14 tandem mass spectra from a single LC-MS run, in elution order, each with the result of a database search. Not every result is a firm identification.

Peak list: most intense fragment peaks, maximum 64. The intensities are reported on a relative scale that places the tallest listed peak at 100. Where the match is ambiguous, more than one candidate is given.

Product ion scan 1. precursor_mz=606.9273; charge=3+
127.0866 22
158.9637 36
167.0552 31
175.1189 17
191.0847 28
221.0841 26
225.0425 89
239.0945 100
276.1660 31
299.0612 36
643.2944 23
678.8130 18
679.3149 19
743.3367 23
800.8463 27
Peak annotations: 175.1189 y1+; 191.0847 a2+; 276.1660 y2+; 643.2944 y11++; 678.8130 y12++; 679.3149 y12++ isotope; 743.3367 y13++; 800.8463 y14++
Possible peptides:
#1 M(+15.99)ADEAGSEAH(+57.02)REGETR [0.20]
#2 M(+15.99)ADEAGSE(+57.02)AHREGETR [0.05]
#3 M(+15.99)ADEAGSEAHRE(+57.02)GETR [0.05]
#4 M(+15.99)ADEAGSEAHREGE(+57.02)TR [0.05]
#5 none of these [0.65]
The doubt is over which residue is modified.

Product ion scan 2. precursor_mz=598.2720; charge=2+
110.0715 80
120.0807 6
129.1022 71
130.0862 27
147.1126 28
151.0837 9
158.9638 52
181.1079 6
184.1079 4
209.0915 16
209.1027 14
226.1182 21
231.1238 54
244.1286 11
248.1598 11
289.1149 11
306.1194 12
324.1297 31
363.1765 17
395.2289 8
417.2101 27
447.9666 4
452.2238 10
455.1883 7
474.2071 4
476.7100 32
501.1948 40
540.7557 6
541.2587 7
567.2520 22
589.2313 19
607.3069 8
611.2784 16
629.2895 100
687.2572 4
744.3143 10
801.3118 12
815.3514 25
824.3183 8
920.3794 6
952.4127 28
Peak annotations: 110.0715 imm H; 120.0807 imm F; 129.1022 y1-H2O+; 130.0862 y1-NH3+; 147.1126 y1+; 181.1079 internal HA-CO; 209.1027 internal HA; 226.1182 b2-H2O+; 244.1286 b2+; 248.1598 y2+; 324.1297 internal HAD; 363.1765 b3-H2O+; 395.2289 y3+; 452.2238 b4+; 476.7100 y8++; 540.7557 y9++; 541.2587 y9++ isotope; 567.2520 b5+; 611.2784 y5-H2O+; 629.2895 y5+; 744.3143 y6+; 801.3118 b7+; 815.3514 y7+; 952.4127 y8+
Possible peptides:
#1 DKHADPDFTK + a sodium ion in place of a proton (+21.982 Da) (site open) [0.90]
Source protein: Inter-alpha-trypsin inhibitor heavy chain H2 (Itih2, Q61703)

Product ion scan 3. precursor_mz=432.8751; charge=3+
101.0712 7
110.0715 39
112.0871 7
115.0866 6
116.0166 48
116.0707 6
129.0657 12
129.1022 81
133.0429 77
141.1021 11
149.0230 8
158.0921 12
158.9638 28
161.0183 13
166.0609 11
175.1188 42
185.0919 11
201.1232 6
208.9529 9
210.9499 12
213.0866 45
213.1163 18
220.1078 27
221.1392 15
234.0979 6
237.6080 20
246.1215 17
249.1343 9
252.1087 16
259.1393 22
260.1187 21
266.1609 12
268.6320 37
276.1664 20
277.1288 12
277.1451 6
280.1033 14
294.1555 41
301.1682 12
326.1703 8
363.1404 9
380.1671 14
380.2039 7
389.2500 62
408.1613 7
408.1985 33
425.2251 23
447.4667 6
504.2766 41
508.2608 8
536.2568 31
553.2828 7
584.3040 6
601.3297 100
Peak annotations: 101.0712 imm Q; 110.0715 imm H; 112.0871 imm R-NH3; 129.1022 a1+; 133.0429 imm C(cam); 158.0921 y1-NH3+; 175.1188 y1+; 185.0919 internal PD-CO; 213.0866 internal PD; 252.1087 internal HN; 259.1393 y2-NH3+; 260.1187 b4-NH3++; 266.1609 a2+; 268.6320 b4++; 276.1664 y2+; 294.1555 b2+; 301.1682 y5++; 326.1703 internal PDI; 380.1671 internal HNQ; 380.2039 a3+; 389.2500 y3+; 408.1985 b3+; 504.2766 y4+; 508.2608 a4+; 536.2568 b4+; 584.3040 y5-NH3+; 601.3297 y5+
Possible peptides:
#1 (+57.02)-VHNQC(+57.02)PDITR [0.55]
#2 VH(+57.02)NQC(+57.02)PDITR [0.20]
#3 none of these [0.25]
The doubt is over which residue is modified.

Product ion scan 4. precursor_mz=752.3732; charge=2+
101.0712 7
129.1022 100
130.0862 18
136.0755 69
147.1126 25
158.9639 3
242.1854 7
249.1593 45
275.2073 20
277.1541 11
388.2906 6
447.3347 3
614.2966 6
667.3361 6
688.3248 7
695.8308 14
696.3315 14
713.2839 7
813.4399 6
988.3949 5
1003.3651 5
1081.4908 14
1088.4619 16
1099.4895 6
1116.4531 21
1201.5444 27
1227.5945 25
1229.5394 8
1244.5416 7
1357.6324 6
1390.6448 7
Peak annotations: 101.0712 imm Q; 129.1022 y1-H2O+; 130.0862 y1-NH3+; 136.0755 imm Y; 147.1126 y1+; 242.1854 internal LK; 249.1593 a2+; 275.2073 y2+; 277.1541 b2+; 388.2906 y3+; 614.2966 y11++; 695.8308 y12++; 696.3315 y12++ isotope; 713.2839 b6+; 988.3949 b9+; 1088.4619 a10+; 1116.4531 b10+; 1201.5444 a11+; 1227.5945 y11+; 1229.5394 b11+; 1357.6324 b12+; 1390.6448 y12+
Possible peptides:
#1 IYGNQDTSSQLKK + a sodium ion in place of a proton (+21.982 Da) (site open) [0.90]
Source protein: Inter-alpha-trypsin inhibitor heavy chain H2 (Itih2, Q61703)

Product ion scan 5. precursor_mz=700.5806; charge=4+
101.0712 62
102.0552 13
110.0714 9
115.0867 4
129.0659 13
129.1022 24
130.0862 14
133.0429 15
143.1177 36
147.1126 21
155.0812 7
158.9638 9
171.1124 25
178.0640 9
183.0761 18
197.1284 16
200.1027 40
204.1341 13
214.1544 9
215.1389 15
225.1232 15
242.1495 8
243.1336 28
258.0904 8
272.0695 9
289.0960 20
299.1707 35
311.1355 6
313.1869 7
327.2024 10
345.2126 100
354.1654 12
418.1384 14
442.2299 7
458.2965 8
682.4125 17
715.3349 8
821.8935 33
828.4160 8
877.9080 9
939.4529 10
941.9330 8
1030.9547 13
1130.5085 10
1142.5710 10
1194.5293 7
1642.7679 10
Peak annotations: 101.0712 imm Q; 102.0552 imm E; 110.0714 imm H; 129.1022 y1-H2O+; 130.0862 y1-NH3+; 133.0429 imm C(cam); 143.1177 a2+; 147.1126 y1+; 171.1124 b2+; 204.1341 y2+; 299.1707 b3+; 313.1869 internal AQL; 418.1384 internal C(+57.02)QE; 442.2299 internal AQLE; 715.3349 y6+; 821.8935 y14++; 828.4160 y7+; 877.9080 y15-NH3++; 939.4529 y8-NH3+; 941.9330 y16-NH3++; 1142.5710 y10+; 1194.5293 y20++; 1642.7679 y14+
Possible peptides:
#1 VAQLEAQC(+57.02)QEPC(+57.02)KDSVQIH(+57.02)DTTGK [0.35]
#2 none of these [0.65]

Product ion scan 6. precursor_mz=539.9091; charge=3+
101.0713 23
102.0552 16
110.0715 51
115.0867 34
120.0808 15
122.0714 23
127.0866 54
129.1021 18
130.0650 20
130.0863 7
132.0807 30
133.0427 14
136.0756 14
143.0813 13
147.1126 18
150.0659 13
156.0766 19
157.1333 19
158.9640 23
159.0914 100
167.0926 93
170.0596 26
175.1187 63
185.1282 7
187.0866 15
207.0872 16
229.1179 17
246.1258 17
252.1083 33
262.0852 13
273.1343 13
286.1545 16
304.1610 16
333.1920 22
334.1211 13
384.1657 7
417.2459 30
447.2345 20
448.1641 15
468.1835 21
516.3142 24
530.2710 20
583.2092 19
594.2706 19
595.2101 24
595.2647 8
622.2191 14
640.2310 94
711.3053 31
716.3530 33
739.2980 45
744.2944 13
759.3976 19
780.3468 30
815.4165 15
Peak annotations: 110.0715 imm H; 129.1021 y1-H2O+; 130.0863 y1-NH3+; 147.1126 y1+; 159.0914 imm W; 167.0926 a1+; 252.1083 b2+; 262.0852 internal M(+15.99)N; 286.1545 internal VW; 333.1920 y2+; 334.1211 internal WM(+15.99); 447.2345 y3+; 448.1641 internal WM(+15.99)N; 468.1835 b4+; 530.2710 y4-CH4SO+; 583.2092 b5+; 594.2706 y4+; 622.2191 b6-H2O+; 640.2310 b6+; 711.3053 a7+; 716.3530 y5-CH4SO+; 739.2980 b7+; 780.3468 y5+; 815.4165 y6-CH4SO+
Possible peptides:
#1 (+57.02)-HGTDDGVVWM(+15.99)NWK [0.55]
#2 H(+57.02)GTDDGVVWM(+15.99)NWK [0.15]
#3 none of these [0.30]
The doubt is over which residue is modified.

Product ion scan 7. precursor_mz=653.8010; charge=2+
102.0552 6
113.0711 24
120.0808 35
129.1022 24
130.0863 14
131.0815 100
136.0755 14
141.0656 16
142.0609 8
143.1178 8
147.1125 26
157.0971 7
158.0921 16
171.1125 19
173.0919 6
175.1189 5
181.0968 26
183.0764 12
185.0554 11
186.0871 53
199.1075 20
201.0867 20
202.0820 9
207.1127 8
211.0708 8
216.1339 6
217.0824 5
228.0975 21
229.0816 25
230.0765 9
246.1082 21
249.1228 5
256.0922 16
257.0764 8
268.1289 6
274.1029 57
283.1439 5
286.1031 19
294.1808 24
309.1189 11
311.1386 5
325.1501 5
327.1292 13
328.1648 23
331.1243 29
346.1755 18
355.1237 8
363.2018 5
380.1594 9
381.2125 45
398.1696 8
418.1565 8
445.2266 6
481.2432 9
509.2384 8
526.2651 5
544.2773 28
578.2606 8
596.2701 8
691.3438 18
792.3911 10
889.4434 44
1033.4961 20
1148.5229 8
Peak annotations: 120.0808 imm F; 129.1022 y1-H2O+; 130.0863 y1-NH3+; 131.0815 a1+; 136.0755 imm Y; 147.1125 y1+; 171.1125 internal PT-CO; 181.0968 internal PT-H2O; 199.1075 internal PT; 246.1082 a2+; 249.1228 internal TF; 256.0922 b2-H2O+; 274.1029 b2+; 283.1439 internal FY-CO; 294.1808 y2+; 311.1386 internal FY; 331.1243 b3+; 346.1755 y5++; 363.2018 y3-H2O+; 380.1594 internal FYS-H2O; 381.2125 y3+; 398.1696 internal FYS; 418.1565 b4+; 445.2266 y7++; 509.2384 internal PTFY; 526.2651 y4-H2O+; 544.2773 y4+; 596.2701 internal PTFYS; 691.3438 y5+; 792.3911 y6+; 889.4434 y7+; 1033.4961 y9+; 1148.5229 y10+
Possible peptides:
#1 (+57.02)-TDGSPTFYSFK [0.85]
#2 none of these [0.15]
Modifications: carbamidomethylation on the N-terminus
Source protein: Kininogen-1 (Kng1, O08677)
Order not shown by the fragments: none

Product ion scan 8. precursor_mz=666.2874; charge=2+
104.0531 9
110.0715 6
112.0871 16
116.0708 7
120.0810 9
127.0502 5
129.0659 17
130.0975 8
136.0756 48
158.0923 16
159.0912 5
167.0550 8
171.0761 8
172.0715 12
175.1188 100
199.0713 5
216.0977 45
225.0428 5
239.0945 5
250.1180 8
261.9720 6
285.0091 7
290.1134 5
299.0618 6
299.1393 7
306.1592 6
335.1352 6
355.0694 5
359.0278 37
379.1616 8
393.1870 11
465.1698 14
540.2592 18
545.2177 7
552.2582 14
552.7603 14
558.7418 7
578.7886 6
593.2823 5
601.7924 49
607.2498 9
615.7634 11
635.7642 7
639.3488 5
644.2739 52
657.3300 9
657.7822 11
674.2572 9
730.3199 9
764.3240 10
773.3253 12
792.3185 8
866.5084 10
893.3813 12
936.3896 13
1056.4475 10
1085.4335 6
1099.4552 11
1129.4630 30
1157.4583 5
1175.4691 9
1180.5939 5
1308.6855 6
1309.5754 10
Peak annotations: 104.0531 imm M; 112.0871 imm R-NH3; 120.0810 imm F; 136.0756 imm Y; 158.0923 y1-NH3+; 175.1188 y1+; 199.0713 b2-NH3+; 216.0977 b2+; 306.1592 y2+; 379.1616 b3+; 393.1870 y3+; 540.2592 y4+; 558.7418 y8++; 607.2498 y9-NH3++; 615.7634 y9++; 674.2572 y5-NH3+; 764.3240 a6+; 773.3253 y6-NH3+; 792.3185 b6+; 936.3896 y7-NH3+; 1099.4552 y8-NH3+; 1129.4630 a9+; 1157.4583 b9+
Possible peptides:
#1 TNYYVEFSMR plus a sodium ion in place of a proton (+21.982 Da), site not determined [0.90]
Source protein: Histidine-rich glycoprotein (Hrg, Q9ESB3)

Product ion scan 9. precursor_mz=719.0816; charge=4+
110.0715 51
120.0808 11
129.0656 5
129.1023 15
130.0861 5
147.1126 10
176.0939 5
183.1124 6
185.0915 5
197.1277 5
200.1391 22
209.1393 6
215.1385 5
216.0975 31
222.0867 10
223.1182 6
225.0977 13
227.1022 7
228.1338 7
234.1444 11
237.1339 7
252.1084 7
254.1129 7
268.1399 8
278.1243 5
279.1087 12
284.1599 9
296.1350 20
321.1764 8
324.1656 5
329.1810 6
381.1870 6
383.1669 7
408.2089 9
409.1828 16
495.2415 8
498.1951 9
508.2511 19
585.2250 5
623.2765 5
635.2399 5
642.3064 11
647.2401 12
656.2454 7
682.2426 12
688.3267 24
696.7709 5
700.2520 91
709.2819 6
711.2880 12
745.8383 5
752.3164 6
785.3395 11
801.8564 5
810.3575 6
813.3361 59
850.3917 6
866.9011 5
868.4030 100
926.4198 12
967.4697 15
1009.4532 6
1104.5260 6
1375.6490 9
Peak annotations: 110.0715 imm H; 120.0808 imm F; 129.1023 y1-H2O+; 130.0861 y1-NH3+; 147.1126 y1+; 185.0915 internal PS; 197.1277 internal VP; 200.1391 internal NI-CO; 209.1393 internal HV-CO; 215.1385 internal LT; 216.0975 internal TN; 225.0977 internal HS; 227.1022 internal PE; 228.1338 internal NI; 234.1444 y2+; 237.1339 internal HV; 268.1399 a2+; 278.1243 b2-H2O+; 296.1350 b2+; 321.1764 y3+; 324.1656 internal SHV; 329.1810 internal LTN; 383.1669 b3+; 408.2089 y4+; 409.1828 internal PSSH; 495.2415 y5+; 498.1951 b4+; 508.2511 internal PSSHV; 585.2250 b5+; 642.3064 y6+; 682.2426 b6-H2O+; 688.3267 y13++; 700.2520 b6+; 745.8383 y14++; 785.3395 a7+; 810.3575 y15++; 813.3361 b7+; 850.3917 y8-H2O+; 866.9011 y16++; 868.4030 y8+; 926.4198 b8+; 967.4697 y9+; 1009.4532 b9-H2O+; 1104.5260 y10+; 1375.6490 y13+
Possible peptides:
#1 (+57.02)-THSDSDILTNIEDPSSHVPEFSSSSK [0.55]
#2 TH(+57.02)SDSDILTNIEDPSSHVPEFSSSSK [0.20]
#3 none of these [0.25]
The doubt is over which residue is modified.

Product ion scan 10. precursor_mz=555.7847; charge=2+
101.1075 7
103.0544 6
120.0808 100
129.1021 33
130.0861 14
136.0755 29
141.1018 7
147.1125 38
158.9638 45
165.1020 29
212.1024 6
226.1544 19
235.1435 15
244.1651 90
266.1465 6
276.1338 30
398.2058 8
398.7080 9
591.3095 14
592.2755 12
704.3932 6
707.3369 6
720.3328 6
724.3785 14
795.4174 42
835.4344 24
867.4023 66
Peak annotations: 101.1075 imm K; 120.0808 imm F; 129.1021 y1-H2O+; 130.0861 y1-NH3+; 147.1125 y1+; 226.1544 y2-H2O+; 244.1651 y2+; 276.1338 b2+; 591.3095 y5+; 704.3932 y6+; 835.4344 y7+; 867.4023 b7+
Possible peptides:
#1 FQMIPLDPK + a sodium ion in place of a proton (+21.982 Da) (site open) [0.90]
Source protein: Thrombospondin-1 (Thbs1, P35441)

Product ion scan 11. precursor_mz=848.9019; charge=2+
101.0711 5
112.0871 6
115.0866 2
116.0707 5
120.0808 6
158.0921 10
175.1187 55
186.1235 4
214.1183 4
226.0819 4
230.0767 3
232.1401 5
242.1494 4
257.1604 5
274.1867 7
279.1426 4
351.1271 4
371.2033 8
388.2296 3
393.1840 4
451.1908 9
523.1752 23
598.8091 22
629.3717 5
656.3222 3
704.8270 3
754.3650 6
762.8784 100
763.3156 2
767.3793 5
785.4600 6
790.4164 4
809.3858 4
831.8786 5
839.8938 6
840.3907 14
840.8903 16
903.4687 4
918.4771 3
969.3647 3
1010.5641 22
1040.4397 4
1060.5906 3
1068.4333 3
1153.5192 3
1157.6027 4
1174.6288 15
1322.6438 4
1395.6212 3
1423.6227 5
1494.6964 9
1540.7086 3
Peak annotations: nothing assigned
Possible peptides: no peptide assigned

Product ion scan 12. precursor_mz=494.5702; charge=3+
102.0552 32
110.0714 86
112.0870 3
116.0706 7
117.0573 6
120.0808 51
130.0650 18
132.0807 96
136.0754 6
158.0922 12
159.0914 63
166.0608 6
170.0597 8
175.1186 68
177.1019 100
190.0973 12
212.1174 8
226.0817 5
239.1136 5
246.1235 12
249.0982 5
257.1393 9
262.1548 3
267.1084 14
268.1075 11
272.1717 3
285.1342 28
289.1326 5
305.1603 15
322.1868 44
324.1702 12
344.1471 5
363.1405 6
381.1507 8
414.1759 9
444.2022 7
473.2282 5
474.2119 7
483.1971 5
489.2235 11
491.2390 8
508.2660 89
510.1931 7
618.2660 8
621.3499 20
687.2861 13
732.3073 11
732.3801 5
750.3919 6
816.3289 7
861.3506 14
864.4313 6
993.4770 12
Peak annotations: 102.0552 imm E; 110.0714 imm H; 112.0870 imm R-NH3; 120.0808 imm F; 158.0922 y1-NH3+; 159.0914 imm W; 175.1186 y1+; 177.1019 a1+; 239.1136 internal HE-CO; 246.1235 y3-NH3++; 249.0982 internal HE-H2O; 257.1393 internal FH-CO; 267.1084 internal HE; 285.1342 internal FH; 305.1603 y2-NH3+; 322.1868 y2+; 324.1702 a2+; 363.1405 internal HEN-H2O; 381.1507 internal HEN; 414.1759 internal FHE; 489.2235 b3+; 491.2390 y3-NH3+; 508.2660 y3+; 510.1931 internal HENE; 618.2660 b4+; 621.3499 y4+; 732.3073 b5+; 732.3801 y5-H2O+; 750.3919 y5+; 861.3506 b6+; 864.4313 y6+; 993.4770 y7+
Possible peptides:
#1 (+57.02)-FFHENELWFR [0.55]
#2 FFH(+57.02)ENELWFR [0.15]
#3 none of these [0.30]
The doubt is over which residue is modified.

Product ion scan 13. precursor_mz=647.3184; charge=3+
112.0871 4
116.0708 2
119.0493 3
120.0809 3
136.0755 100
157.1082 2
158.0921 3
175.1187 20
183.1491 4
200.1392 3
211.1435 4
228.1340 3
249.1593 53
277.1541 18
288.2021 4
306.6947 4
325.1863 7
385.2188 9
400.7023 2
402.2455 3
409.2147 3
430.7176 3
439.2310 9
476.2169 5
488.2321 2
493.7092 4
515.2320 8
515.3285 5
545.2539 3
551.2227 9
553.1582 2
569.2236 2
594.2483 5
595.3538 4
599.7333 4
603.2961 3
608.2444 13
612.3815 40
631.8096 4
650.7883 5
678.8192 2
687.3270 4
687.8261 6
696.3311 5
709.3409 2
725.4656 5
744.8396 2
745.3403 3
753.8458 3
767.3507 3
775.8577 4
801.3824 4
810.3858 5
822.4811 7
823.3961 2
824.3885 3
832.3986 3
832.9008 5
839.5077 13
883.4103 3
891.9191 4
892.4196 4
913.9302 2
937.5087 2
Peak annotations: 112.0871 imm R-NH3; 136.0755 imm Y; 157.1082 y1-H2O+; 158.0921 y1-NH3+; 175.1187 y1+; 183.1491 internal IP-CO; 200.1392 internal NI-CO; 211.1435 internal IP; 228.1340 internal NI; 249.1593 a2+; 277.1541 b2+; 288.2021 y2+; 306.6947 y5++; 325.1863 internal NIP; 385.2188 y3-NH3+; 402.2455 y3+; 488.2321 y8-NH3++; 515.3285 y4+; 545.2539 y9-NH3++; 595.3538 y5-NH3+; 603.2961 y10++; 612.3815 y5+; 709.3409 y12-H2O++; 725.4656 y6+; 767.3507 y13-NH3++; 775.8577 y13++; 822.4811 y7-NH3+; 823.3961 y14-H2O++; 832.3986 y14++; 832.9008 y14++ isotope; 839.5077 y7+; 913.9302 y15++
Possible peptides:
#1 LYIDETVNDNIPLNLR and a calcium ion in place of two protons (+37.947 Da), position not fixed by the fragments [0.90]
Source protein: Fibrinogen beta chain (Fgb, Q8K0E8)

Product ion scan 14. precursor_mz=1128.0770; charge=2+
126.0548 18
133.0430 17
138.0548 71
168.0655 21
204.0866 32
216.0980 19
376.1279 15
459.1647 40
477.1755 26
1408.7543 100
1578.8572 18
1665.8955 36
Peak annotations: 133.0430 a1+; 216.0980 internal TN; 376.1279 b3+; 459.1647 b4-H2O+; 477.1755 b4+; 1408.7543 y12+; 1578.8572 y14+; 1665.8955 y15+
Possible peptides:
#1 C(+57.02)TNTISGIPFNSISLVNVYR [0.90]
Modifications: carbamidomethylation on C1
Source protein: Chemokine subfamily B Cys-X-Cys (Ppbp, Q9EQI5)
Order not shown by the fragments: C1-N3, G7-I8, P9-R20

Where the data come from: Material from Mus musculus was analysed. The study used heparin affinity proteomics to identify heparin-binding proteins in pancreas and plasma of normal mice and mice with caerulein-induced acute pancreatitis. This dataset covers the heparin-bound fraction of plasma from normal mice and mice with acute pancreatitis. The sample: strain: CD1; material: plasma; extract: heparin-bound fraction; health: normal pancreas. Protease used: trypsin. The experiment used Q Exactive as its mass spectrometer.